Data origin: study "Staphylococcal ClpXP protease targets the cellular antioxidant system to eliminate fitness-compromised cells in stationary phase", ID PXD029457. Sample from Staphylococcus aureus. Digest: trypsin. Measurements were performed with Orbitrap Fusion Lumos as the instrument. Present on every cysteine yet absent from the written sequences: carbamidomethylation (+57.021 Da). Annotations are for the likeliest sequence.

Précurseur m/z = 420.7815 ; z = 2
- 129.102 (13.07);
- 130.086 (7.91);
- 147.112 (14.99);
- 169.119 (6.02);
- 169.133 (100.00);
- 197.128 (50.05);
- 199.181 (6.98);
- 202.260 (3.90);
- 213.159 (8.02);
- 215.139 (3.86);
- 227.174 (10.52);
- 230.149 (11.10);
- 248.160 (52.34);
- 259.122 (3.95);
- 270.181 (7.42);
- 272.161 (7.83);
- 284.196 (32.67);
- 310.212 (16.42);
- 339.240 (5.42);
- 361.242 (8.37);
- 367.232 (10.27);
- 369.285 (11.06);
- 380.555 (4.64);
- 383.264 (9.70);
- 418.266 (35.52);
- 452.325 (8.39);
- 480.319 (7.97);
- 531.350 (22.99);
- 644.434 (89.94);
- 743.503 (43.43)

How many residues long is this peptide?
A total of 8 residues.

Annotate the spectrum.
mz,ion
147.112,y1
248.160,y2
361.242,y3
418.266,y4
531.350,y5
644.434,y6
743.503,y7
197.128,b2
310.212,b3
480.319,b5
129.102,y1-H2O
130.086,y1-NH3
230.149,y2-H2O
169.133,a2
452.325,a5
199.181,int. LL-CO
213.159,int. VL
215.139,int. IT
227.174,int. LL
272.161,int. GIT
284.196,int. LLG
383.264,int. VLLG

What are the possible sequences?
PVLLGITK
Reliability: 99%